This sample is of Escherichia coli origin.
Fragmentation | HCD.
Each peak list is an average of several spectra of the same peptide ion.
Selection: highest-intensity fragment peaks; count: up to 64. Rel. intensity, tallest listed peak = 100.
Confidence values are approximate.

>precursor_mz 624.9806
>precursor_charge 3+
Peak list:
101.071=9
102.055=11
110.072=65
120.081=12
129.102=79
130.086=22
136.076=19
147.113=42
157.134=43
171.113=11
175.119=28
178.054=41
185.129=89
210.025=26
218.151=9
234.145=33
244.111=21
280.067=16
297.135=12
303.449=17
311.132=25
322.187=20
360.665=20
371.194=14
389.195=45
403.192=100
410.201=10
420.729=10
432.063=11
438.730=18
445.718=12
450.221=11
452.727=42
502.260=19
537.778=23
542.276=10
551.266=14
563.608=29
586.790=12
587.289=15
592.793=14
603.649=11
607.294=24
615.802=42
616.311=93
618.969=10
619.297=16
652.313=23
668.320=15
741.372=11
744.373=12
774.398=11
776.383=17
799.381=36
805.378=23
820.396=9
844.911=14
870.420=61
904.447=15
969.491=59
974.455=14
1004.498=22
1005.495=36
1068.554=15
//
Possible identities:
1. LAHAM[Oxidation]GAHVVAFTTSESK (secure, 99%)
Formula: C81H129N23O26S | Matched intensity: 61% | Cleavages seen: 13 of 17 | Stretches of unproven order: A4-A7, S15-E16
Peaks accounted for: 147.113 -> y1, 234.145 -> y2, 450.221 -> y4, 551.266 -> y5, 652.313 -> y6, 799.381 -> y7, 870.420 -> y8, 969.491 -> y9, 1068.554 -> y10, 776.383 -> y15(2+), 844.911 -> y16(2+), 563.608 -> y16(3+), 587.289 -> y17(3+), 185.129 -> b2, 322.187 -> b3, 668.320 -> b7, 805.378 -> b8, 403.192 -> b8(2+), 904.447 -> b9, 452.727 -> b9(2+), 502.260 -> b10(2+), 537.778 -> b11(2+), 820.396 -> b16(2+), 129.102 -> y1-H2O, 130.086 -> y1-NH3, 744.373 -> y15-CH4SO(2+), 741.372 -> b8-CH4SO, 157.134 -> a2, 603.649 -> precursor-CH4SO(3+), 619.297 -> precursor-NH3(3+), 171.113 -> internal VA, 102.055 -> E immonium, 110.072 -> H immonium, 120.081 -> F immonium